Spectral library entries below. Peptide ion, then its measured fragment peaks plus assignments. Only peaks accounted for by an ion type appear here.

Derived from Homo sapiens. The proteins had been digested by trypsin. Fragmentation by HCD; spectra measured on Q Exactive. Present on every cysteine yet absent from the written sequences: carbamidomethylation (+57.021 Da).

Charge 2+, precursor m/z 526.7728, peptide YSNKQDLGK
136.0755	1000 (imm. Y)
129.1022	581 (y(1)-H2O)
204.1343	399 (y(2))
445.2401	380 (y(8) 2+)
889.4735	373 (y(8))
317.2181	357 (y(3))
147.1127	336 (y(1))
802.4402	298 (y(7))
223.1076	287 (a(2))
736.3246	213 (b(6))
560.3033	196 (y(5))
688.3973	186 (y(6))
130.0862	174 (y(1)-NH3)
401.7241	157 (y(7) 2+)
251.1025	141 (b(2))
432.2453	111 (y(4))
518.2598	110 (prec-NH3 2+)
186.1236	95 (y(2)-H2O)
543.2760	94 (y(5)-NH3)
517.7663	89 (prec-H2O 2+)
872.4499	85 (y(8)-NH3)
719.2986	65 (b(6)-NH3)
849.4078	64 (b(7))
785.4156	64 (y(7)-NH3)
542.2957	58 (y(5)-H2O)
243.1450	56 (int(NK))
436.7266	55 (y(8)-NH3 2+)
621.2981	48 (b(5))
486.2304	45 (int(NKQD))
603.2852	42 (b(5)-H2O)
906.4318	40 (b(8))
187.1076	39 (y(2)-NH3)
393.2109	39 (y(7)-NH3 2+)
436.2348	36 (y(8)-H2O 2+)
871.4662	34 (y(8)-H2O)
330.1761	33 (int(SNK))
493.2391	32 (b(4))
Estimated confidence: almost certain, 99%

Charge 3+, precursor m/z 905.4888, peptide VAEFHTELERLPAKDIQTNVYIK
1066.0878	1000 (y(18) 2+)
1134.6205	653 (y(19) 2+)
147.1124	628 (y(1))
129.1020	611 (y(1)-H2O)
260.1966	505 (y(2))
300.1549	473 (b(3))
423.2591	468 (y(3))
171.1126	459 (b(2))
899.4830	439 (prec-H2O 3+)
136.0755	400 (imm. Y)
1015.5681	396 (y(17) 2+)
584.2804	385 (b(5))
110.0713	359 (imm. H)
1146.5973	333 (b(20) 2+)
1228.1299	330 (b(21) 2+)
872.4603	295 (y(22) 3+)
143.1176	293 (a(2))
130.0861	293 (y(1)-NH3)
556.2869	285 (a(5))
805.7683	268 (y(20) 3+)
1325.6864	250 (b(11))
869.4544	242 (b(15) 2+ M+1)
848.7845	238 (y(21) 3+)
1097.0660	237 (b(19) 2+)
606.8011	234 (b(10) 2+)
663.3443	233 (b(11) 2+)
685.3295	223 (b(6))
120.0807	220 (imm. F)
978.5657	216 (y(8))
1208.1547	209 (y(20) 2+)
894.4969	207 (y(15) 2+)
1389.7701	197 (y(12))
951.5452	189 (y(16) 2+ M+1)
1272.6785	189 (y(21) 2+)
1138.0941	186 (b(20)-NH3 2+)
868.9510	184 (b(15) 2+)
285.1346	166 (int(FH))
747.3868	152 (b(13) 2+)
1093.5848	152 (y(9))
1219.6285	141 (b(21)-NH3 2+)
814.3732	141 (b(7))
951.0433	138 (y(16) 2+)
1125.6121	137 (y(19)-H2O 2+)
927.4617	132 (b(8))
Estimated confidence: almost certain, 99%